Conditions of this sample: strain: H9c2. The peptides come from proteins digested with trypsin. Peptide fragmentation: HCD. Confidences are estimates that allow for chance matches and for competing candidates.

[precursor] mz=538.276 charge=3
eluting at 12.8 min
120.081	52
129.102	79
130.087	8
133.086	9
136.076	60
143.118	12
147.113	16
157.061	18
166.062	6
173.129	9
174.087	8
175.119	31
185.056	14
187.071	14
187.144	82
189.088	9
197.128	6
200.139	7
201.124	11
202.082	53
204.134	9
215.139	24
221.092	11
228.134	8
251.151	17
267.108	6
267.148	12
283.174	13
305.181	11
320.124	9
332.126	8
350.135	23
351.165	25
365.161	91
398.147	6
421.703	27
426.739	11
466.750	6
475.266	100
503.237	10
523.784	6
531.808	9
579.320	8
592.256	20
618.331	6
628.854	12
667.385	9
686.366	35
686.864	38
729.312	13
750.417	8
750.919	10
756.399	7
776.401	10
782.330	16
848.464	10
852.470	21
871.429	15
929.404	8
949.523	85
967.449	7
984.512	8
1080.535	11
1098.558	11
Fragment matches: 175.119 is y1; 667.385 is y5; 852.470 is y7; 426.739 is y7²⁺; 949.523 is y8; 475.266 is y8²⁺; 531.808 is y9²⁺; 202.082 is b2; 466.750 is y8-NH3²⁺; 185.056 is b2-NH3; 929.404 is b9-NH3; 174.087 is a2; 332.126 is internal YGE-H2O; 350.135 is internal YGE; 136.076 is imm(Y)
Call: SNYGEIPGQEHLLR
Reliability: fairly high, 90%
Monoisotopic mass: 1611.8005 Da; Backbone bonds with an ion: 6 of 13; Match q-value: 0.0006; Neutral mass: 1611.806 Da; Residues the ladder does not order: S1-N2, Y3-E5, G8-Q9, E10-L13
Probable co-eluting peptide: TITSLNLDSNHITGK (3+, m/z 538.62): 147.113 is y1; 204.134 is y2; 215.139 is b2; 305.181 is y3; 756.399 is y7; 871.429 is y8; 984.512 is y9; 1098.558 is y10